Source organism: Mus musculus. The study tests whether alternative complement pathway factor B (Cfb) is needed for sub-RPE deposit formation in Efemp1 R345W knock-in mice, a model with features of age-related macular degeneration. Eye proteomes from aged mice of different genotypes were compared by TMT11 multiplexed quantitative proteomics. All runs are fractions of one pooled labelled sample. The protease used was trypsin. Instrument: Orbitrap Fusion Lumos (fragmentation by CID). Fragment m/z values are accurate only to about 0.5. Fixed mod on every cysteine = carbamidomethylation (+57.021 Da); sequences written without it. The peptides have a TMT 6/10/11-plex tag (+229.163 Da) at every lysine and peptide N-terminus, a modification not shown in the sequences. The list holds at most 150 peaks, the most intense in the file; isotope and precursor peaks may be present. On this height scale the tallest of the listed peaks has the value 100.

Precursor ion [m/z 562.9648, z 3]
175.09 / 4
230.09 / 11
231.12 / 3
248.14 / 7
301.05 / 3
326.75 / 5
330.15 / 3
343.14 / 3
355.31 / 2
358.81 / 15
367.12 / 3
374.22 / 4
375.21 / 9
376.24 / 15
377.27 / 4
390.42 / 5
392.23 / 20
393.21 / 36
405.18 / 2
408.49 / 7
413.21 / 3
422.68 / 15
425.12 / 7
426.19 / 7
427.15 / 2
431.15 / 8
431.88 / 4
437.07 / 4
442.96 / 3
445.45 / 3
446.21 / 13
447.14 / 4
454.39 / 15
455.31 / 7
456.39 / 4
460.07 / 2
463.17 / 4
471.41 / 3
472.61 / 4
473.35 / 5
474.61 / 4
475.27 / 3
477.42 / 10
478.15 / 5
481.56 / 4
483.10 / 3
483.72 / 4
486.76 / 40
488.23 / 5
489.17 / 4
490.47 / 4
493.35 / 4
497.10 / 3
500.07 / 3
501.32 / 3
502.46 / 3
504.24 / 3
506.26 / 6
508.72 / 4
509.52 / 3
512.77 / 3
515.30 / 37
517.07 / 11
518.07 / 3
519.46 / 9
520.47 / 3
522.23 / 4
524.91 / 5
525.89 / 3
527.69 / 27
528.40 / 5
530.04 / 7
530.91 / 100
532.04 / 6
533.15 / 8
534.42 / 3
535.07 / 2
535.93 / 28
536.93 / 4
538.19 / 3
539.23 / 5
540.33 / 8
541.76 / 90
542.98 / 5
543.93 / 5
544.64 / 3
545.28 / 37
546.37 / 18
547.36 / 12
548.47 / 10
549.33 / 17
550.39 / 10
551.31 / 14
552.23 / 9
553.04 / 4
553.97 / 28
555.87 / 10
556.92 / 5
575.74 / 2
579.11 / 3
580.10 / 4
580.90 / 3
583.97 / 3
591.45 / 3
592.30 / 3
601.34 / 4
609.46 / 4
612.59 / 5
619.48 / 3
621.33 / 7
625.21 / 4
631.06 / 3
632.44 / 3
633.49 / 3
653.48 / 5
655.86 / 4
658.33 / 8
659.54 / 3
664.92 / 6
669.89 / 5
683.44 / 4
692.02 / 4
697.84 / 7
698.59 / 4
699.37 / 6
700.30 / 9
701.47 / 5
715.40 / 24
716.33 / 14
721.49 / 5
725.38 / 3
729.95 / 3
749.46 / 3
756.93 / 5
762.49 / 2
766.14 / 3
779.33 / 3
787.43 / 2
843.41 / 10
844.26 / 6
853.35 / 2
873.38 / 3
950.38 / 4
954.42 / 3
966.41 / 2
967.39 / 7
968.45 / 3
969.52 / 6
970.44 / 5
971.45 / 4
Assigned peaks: y1 = 175.09 | y4 = 446.21 | y6 = 658.33 | y7 = 715.40 | y8 = 843.41 | b3 = 601.34 | b7++ = 515.30 | b11++ = 700.30 | b8-H2O++ = 555.87 | b5++ or y8++ = 422.68 | b6++ or y9++ = 486.76 | y4 isotope = 447.14
Top hit: SHM(ox)DQQGVISAIR [0.95]
Formula: C67[13C]4H120N21[15N]O23S | Precursor mass error: +0.2 ppm | Bonds covered: 7 of 12 | From protein: Collagen alpha-3(VI) chain (Col6a3, E9PWQ3) | Location: 1081-1093 | Protein's organism: Mus musculus | Residues whose order the peaks leave open: S1-M3, D4-Q5, V8-I9, S10-A11